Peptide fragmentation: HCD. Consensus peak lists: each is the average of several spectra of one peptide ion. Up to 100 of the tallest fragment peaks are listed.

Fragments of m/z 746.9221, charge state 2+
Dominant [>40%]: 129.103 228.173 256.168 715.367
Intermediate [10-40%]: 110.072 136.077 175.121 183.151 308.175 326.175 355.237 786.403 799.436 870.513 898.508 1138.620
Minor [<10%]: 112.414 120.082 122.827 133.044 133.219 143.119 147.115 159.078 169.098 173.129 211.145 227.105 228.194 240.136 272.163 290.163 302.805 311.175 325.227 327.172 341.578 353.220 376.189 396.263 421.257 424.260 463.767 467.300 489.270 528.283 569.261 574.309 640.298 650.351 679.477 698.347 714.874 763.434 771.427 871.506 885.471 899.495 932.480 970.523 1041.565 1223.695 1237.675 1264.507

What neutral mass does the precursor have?
1491.830 Da, i.e. (m/z − 1.00728) × 2.

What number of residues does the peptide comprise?
14 amino acid residues.

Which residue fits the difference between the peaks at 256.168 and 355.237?
Difference 99.069, in line with valine (V) (residue mass 99.068).

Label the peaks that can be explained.
y1 +K at 147.115; y3 +ND at 376.189; y4 +I at 489.270; y6 +PE at 715.367; y7 +A at 786.403; y8 +I at 899.495; y9 +A at 970.523; y10 +A at 1041.565; y11 +P at 1138.620; y12 +V at 1237.675; b2 +(cam)-VV at 256.168; b3 +V at 355.237; y6-NH3 at 698.347; a1 at 129.103; a2 at 228.173; internal-PA at 169.098; internal-PE at 227.105; internal-PAA at 240.136; internal-PAAI at 353.220; internal-PAAIA at 424.260; internal-PEIND at 569.261

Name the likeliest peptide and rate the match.
(cam)-VVVPAAIAPEINDK
Confidence: 99%
Alternative assignments: none

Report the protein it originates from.
D-alanine--D-alanine ligase A (ddlA, P0A6J8), residues 268 to 281.

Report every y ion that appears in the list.
y1, y3, y4, y6, y7, y8, y9, y10, y11 and y12.